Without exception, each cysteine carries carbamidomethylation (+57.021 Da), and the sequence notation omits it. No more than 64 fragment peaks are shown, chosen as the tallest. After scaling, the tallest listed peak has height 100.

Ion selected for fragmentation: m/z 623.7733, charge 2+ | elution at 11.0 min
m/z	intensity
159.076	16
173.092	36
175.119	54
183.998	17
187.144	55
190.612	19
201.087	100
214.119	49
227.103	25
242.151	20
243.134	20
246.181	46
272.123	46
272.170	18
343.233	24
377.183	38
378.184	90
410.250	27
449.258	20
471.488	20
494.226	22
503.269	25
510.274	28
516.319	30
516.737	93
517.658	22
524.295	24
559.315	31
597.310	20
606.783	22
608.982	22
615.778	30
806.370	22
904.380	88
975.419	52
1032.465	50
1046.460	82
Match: AEAAGNDDCPVK (confidence 0.99)
Modified residues: only the fixed ones
Intensity explained: 34%
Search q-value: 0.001
Order taken from the database: A1-E2, G5-C9, V11-K12
What each peak is:
- a2, 173.092
- b2, 201.087
- y2, 246.181
- b3, 272.123
- y3, 343.233
- y8, 904.380
- y9, 975.419
- y10, 1046.460

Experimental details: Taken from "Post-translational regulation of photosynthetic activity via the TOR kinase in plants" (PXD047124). Derived from Nicotiana benthamiana. Sample details: material: leaf; treatment: biotin labelling; time: 30 min; extract: streptavidin enrichment of biotinylated proteins. The sample was digested using trypsin. Tandem mass spectra were obtained on Q Exactive by means of HCD fragmentation.